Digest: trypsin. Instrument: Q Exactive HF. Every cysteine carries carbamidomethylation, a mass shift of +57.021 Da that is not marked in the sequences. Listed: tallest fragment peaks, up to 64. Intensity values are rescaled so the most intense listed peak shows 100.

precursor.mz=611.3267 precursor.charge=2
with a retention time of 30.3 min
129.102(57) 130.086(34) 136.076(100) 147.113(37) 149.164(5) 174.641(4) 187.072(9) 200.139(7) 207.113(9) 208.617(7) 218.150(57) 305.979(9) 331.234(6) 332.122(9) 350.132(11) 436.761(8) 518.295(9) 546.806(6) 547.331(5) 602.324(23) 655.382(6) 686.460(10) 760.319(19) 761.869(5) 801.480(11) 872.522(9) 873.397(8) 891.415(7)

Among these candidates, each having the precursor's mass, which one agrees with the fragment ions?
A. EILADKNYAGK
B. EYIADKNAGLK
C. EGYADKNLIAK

C. Looking at matched b and y ions, we get 2 for A, 2 for B and 12 for C.

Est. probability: 99%
Assignments:
mz,ion
129.102,y1-H2O
130.086,y1-NH3
136.076,immonium Y
147.113,y1
187.072,b2
200.139,y2-H2O
218.150,y2
331.234,y3
332.122,b3-H2O
350.132,b3
436.761,y8 2+
518.295,y9 2+
546.806,y10 2+
602.324,parent-H2O 2+
686.460,y6
760.319,b7-H2O
801.480,y7
872.522,y8
891.415,b8